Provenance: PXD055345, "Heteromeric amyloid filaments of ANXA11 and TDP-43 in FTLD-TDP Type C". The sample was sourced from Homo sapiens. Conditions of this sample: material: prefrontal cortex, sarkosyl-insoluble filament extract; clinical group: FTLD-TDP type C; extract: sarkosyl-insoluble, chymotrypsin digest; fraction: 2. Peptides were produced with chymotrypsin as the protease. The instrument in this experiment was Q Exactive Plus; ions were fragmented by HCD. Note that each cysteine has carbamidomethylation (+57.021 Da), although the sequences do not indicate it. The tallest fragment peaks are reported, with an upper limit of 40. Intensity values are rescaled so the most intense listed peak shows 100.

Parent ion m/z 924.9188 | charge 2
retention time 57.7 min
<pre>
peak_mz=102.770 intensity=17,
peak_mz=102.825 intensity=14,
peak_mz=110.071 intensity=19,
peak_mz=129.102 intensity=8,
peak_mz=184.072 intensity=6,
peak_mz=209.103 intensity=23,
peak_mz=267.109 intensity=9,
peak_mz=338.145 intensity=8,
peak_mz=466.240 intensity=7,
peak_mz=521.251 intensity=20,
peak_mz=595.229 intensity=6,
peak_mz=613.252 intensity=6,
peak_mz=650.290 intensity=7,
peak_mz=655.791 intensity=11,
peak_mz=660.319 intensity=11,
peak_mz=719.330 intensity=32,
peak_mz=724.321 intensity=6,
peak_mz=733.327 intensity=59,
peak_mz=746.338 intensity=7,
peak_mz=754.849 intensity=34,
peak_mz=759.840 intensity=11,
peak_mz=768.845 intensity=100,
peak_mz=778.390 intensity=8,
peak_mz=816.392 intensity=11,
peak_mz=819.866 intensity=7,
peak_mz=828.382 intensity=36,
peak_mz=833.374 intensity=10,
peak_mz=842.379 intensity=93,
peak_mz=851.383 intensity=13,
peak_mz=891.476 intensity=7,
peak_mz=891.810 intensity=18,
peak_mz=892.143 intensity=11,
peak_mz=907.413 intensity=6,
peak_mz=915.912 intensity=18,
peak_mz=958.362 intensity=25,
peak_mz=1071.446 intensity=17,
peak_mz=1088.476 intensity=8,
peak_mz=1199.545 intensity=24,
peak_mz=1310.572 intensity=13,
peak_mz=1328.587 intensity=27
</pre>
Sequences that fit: {"GCGPEGERDIKEHAFF": "firm, 99%"}
Modifications: only the fixed ones
Molecular formula: C80H117N23O26S
Matched intensity: 69%
Bonds covered: 8 of 15
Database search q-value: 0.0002
Protein: Protein kinase C beta type (PRKCB, P05771)
Protein positions: 585-600
Observed mass: 1847.823 Da
Stretches of unproven order: G1-C2, G3-D9
Annotation:
- 768.845: b14^2+
- 842.379: b15^2+
- 733.327: b13^2+
- 1328.587: b12
- 958.362: b9
- 1199.545: b11
- 209.103: internal HA
- 521.251: y4
- 110.071: Imm-H
- 915.912: precursor-H2O^2+
- 1071.446: b10
- 1310.572: b12-H2O
- 759.840: b14-H2O^2+
- 816.392: y14^2+
- 655.791: b12-H2O^2+
- 833.374: b15-H2O^2+
- 267.109: internal EH
- 338.145: internal EHA
- 778.390: y6
- 650.290: y5
- 891.476: y7
- 466.240: internal KEHA
- 724.321: b13-H2O^2+